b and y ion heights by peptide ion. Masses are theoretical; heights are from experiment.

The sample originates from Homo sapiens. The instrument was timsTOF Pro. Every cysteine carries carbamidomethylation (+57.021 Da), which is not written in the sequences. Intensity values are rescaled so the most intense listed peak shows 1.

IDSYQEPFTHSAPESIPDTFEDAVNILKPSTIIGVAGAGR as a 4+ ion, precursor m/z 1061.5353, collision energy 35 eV
350.709, 0.411 [y8(2+)]
360.199, 0.205 [y4]
431.236, 0.377 [y5]
479.214, 0.841 [b4]
530.305, 0.278 [y6]
587.326, 0.470 [y7]
607.272, 0.490 [b5]
613.864, 0.351 [y13(2+)]
653.291, 0.384 [b11(2+)]
688.810, 0.543 [b12(2+)]
700.410, 0.166 [y8]
736.315, 0.510 [b6]
737.336, 0.311 [b13(2+)]
801.857, 0.464 [b14(2+)]
833.504, 0.729 [y17(2+)]
845.373, 0.417 [b15(2+)]
869.023, 0.324 [y18(2+)]
901.915, 0.603 [b16(2+)]
950.442, 0.066 [b17(2+)]
980.436, 0.232 [b8]
991.057, 0.603 [y20(2+)]
1058.479, 0.292 [b19(2+)]
1064.592, 0.179 [y21(2+)]
1098.627, 0.099 [y12]
1115.115, 0.159 [y22(2+)]
1196.534, 0.324 [b21(2+)]
1221.155, 1.000 [y24(2+)]
1226.722, 0.285 [y13]
1277.697, 0.245 [y25(2+)]
1321.213, 0.271 [y26(2+)]
1339.101, 0.424 [b24(2+)]
1376.612, 0.245 [b12]
1434.261, 0.199 [y28(2+)]

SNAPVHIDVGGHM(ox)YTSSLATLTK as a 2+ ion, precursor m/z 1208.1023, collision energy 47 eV
462.292, 1.000 [y4]
533.329, 0.248 [y5]
719.383, 0.495 [b7]
834.410, 0.105 [b8]
1047.522, 0.543 [b11]
1084.589, 0.200 [y10]
1184.581, 0.305 [b12]

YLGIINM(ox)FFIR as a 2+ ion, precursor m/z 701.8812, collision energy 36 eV
277.155, 0.513 [b2]
288.203, 0.279 [y2]
334.176, 0.407 [b3]
435.271, 0.128 [y3]
447.260, 0.270 [b4]
560.344, 0.199 [b5]
582.340, 0.279 [y4]
729.375, 0.195 [y5]
843.418, 1.000 [y6]
956.502, 0.248 [y7]
1126.608, 0.230 [y9]

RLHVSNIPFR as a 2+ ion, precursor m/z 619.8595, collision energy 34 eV
407.251, 0.798 [b3]
419.240, 0.719 [y3]
506.320, 0.494 [b4]
532.324, 0.641 [y4]
593.352, 0.494 [b5]
646.367, 0.483 [y5]
707.395, 0.393 [b6]
733.399, 0.730 [y6]
820.479, 1.000 [b7]
832.468, 0.730 [y7]
969.526, 0.517 [y8]
1064.600, 0.438 [b9]
1082.611, 0.449 [y9]

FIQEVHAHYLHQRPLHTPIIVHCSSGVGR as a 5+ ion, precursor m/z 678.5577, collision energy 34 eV
261.160, 0.138 [b2]
361.666, 0.641 [y7(2+)]
388.230, 0.503 [y4]
389.218, 0.168 [b3]
413.216, 0.281 [b7(2+)]
430.196, 1.000 [y8(2+)]
475.262, 0.329 [y5]
479.730, 0.772 [y9(2+)]
536.272, 0.389 [y10(2+)]
562.294, 0.629 [y6]
563.277, 0.258 [b9(2+)]
592.814, 0.455 [y11(2+)]
641.340, 0.389 [y12(2+)]
688.349, 0.162 [b11(2+)]
691.864, 0.533 [y13(2+)]
722.325, 0.910 [y7]
859.384, 0.473 [y8]
958.452, 0.485 [y9]
1007.542, 0.299 [y18(2+)]
1054.551, 0.156 [b17(2+)]
1071.536, 0.281 [y10]
1076.071, 0.281 [y19(2+)]
1125.548, 0.240 [b9]
1184.620, 0.341 [y11]
1214.145, 0.377 [y21(2+)]
1282.674, 0.060 [y22(2+)]

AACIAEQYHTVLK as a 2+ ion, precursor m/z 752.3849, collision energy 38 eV
260.197, 0.270 [y2]
303.112, 1.000 [b3]
359.265, 0.373 [y3]
416.196, 0.119 [b4]
460.313, 0.415 [y4]
487.233, 0.259 [b5]
597.372, 0.342 [y5]
616.276, 0.399 [b6]
744.334, 0.130 [b7]
760.435, 0.192 [y6]
888.494, 0.565 [y7]
907.398, 0.285 [b8]
1017.536, 0.456 [y8]
1044.457, 0.264 [b9]
1088.573, 0.446 [y9]
1145.504, 0.140 [b10]
1201.658, 0.057 [y10]
1244.573, 0.052 [b11]
1361.688, 0.275 [y11]

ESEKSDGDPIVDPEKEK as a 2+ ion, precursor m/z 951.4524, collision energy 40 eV
561.251, 0.571 [b5]
630.346, 0.984 [y5]
676.278, 0.428 [b6]
733.300, 0.397 [b7]
745.373, 0.762 [y6]
848.327, 1.000 [b8]
1054.578, 0.444 [y9]
1157.532, 0.175 [b11]
1272.559, 0.317 [b12]

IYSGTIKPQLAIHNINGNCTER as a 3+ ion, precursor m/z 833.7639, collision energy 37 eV
277.155, 1.000 [b2]
522.256, 0.108 [b5]
565.240, 0.833 [y4]
607.770, 0.667 [y10(2+)]
635.340, 0.461 [b6]
679.283, 0.745 [y5]
736.304, 0.833 [y6]
768.930, 0.843 [b14(2+)]
820.402, 0.814 [y14(2+)]
825.472, 0.196 [b15(2+)]
850.347, 0.373 [y7]
868.928, 0.627 [y15(2+)]
882.494, 0.235 [b16(2+)]
911.005, 0.951 [b17(2+)]
932.976, 0.392 [y16(2+)]
989.518, 0.471 [y17(2+)]
1112.069, 0.520 [y20(2+)]
1172.667, 0.618 [b11]
1193.600, 0.647 [y21(2+)]
1214.533, 0.137 [y10]
1285.751, 0.108 [b12]
1327.617, 0.402 [y11]

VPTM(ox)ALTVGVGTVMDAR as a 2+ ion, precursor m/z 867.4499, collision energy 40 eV
246.156, 0.855 [y2]
361.183, 0.420 [y3]
445.212, 0.319 [b4]
492.223, 0.609 [y4]
516.249, 0.884 [b5]
591.292, 0.725 [y5]
629.333, 0.753 [b6]
730.380, 0.580 [b7]
749.361, 0.377 [y7]
829.449, 0.971 [b8]
848.429, 0.565 [y8]
886.470, 0.449 [b9]
905.451, 0.652 [y9]
985.539, 0.304 [b10]
1004.519, 0.623 [y10]
1042.560, 0.681 [b11]
1105.567, 1.000 [y11]
1143.608, 0.739 [b12]
1218.651, 0.667 [y12]
1242.676, 0.565 [b13]
1289.688, 0.551 [y13]
1488.744, 0.406 [b15]
1537.771, 0.304 [y15]

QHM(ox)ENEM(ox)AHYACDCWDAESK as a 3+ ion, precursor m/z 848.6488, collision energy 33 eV
266.125, 1.000 [b2]
434.225, 0.944 [y4]
542.203, 0.416 [b4]
549.251, 0.910 [y5]
570.714, 0.764 [b9(2+)]
702.763, 0.562 [y11(2+)]
767.779, 0.124 [b12(2+)]
895.361, 0.315 [y7]
905.308, 0.697 [b14(2+)]
944.850, 0.281 [y15(2+)]
1001.872, 0.730 [y16(2+)]
1003.361, 0.596 [b8]
1066.393, 0.472 [y17(2+)]
1139.911, 0.449 [y18(2+)]
1140.420, 0.697 [b9]
1170.419, 0.809 [y9]
1241.456, 0.360 [y10]
1404.520, 0.461 [y11]

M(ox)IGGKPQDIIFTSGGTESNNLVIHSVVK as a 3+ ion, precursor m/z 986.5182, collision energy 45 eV
318.148, 0.414 [b3]
375.170, 0.529 [b4]
422.205, 0.539 [b8(2+)]
432.282, 0.500 [y4]
478.747, 0.865 [b9(2+)]
503.265, 0.596 [b5]
504.814, 0.539 [y9(2+)]
535.289, 0.510 [b10(2+)]
569.341, 0.644 [y5]
608.823, 0.414 [b11(2+)]
659.347, 0.279 [b12(2+)]
669.872, 0.933 [y12(2+)]
682.425, 1.000 [y6]
720.396, 0.539 [y13(2+)]
728.376, 0.365 [b7]
731.374, 0.202 [b14(2+)]
748.907, 0.548 [y14(2+)]
759.885, 0.654 [b15(2+)]
781.493, 0.750 [y7]
810.409, 0.577 [b16(2+)]
843.403, 0.106 [b8]
894.577, 0.471 [y8]
918.446, 0.096 [b18(2+)]
956.487, 0.289 [b9]
1001.534, 0.385 [y19(2+)]
1008.620, 0.336 [y9]
1032.489, 0.596 [b20(2+)]
1069.571, 0.260 [b10]
1089.031, 0.433 [b21(2+)]
1122.663, 0.308 [y10]
1138.565, 0.414 [b22(2+)]
1195.107, 0.510 [b23(2+)]
1209.695, 0.279 [y11]
1216.639, 0.240 [b11]
1228.145, 0.586 [y23(2+)]
1263.636, 0.394 [b24(2+)]
1292.193, 0.760 [y24(2+)]
1307.152, 0.644 [b25(2+)]
1317.687, 0.096 [b12]
1320.703, 0.385 [y25(2+)]

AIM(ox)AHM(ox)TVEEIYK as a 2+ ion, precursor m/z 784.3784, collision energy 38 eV
310.176, 0.989 [y2]
332.164, 0.967 [b3]
403.201, 0.111 [b4]
423.260, 0.144 [y3]
540.260, 0.733 [b5]
552.303, 1.000 [y4]
681.345, 0.289 [y5]
687.295, 0.622 [b6]
780.414, 0.578 [y6]
788.343, 0.222 [b7]
887.411, 0.556 [b8]
1016.454, 0.433 [b9]
1028.497, 0.556 [y8]
1165.556, 0.267 [y9]
1236.593, 0.355 [y10]

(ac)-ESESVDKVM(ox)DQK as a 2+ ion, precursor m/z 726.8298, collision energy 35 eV
259.092, 0.075 [b2]
275.171, 0.406 [y2]
388.135, 1.000 [b3]
390.198, 0.534 [y3]
475.167, 0.459 [b4]
537.234, 0.323 [y4]
574.235, 0.165 [b5]
636.302, 0.338 [y5]
764.397, 0.496 [y6]
817.357, 0.075 [b7]
879.424, 0.263 [y7]
916.426, 0.398 [b8]
978.492, 0.511 [y8]
1065.525, 0.083 [y9]
1178.488, 0.406 [b10]
1194.567, 0.233 [y10]
1306.547, 0.278 [b11]

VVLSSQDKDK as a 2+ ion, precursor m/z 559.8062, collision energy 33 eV
262.140, 0.221 [y2]
312.228, 0.243 [b3]
390.235, 0.294 [y3]
505.262, 0.400 [y4]
633.320, 0.502 [y5]
720.352, 0.830 [y6]
807.384, 1.000 [y7]
920.468, 0.328 [y8]
1019.537, 0.643 [y9]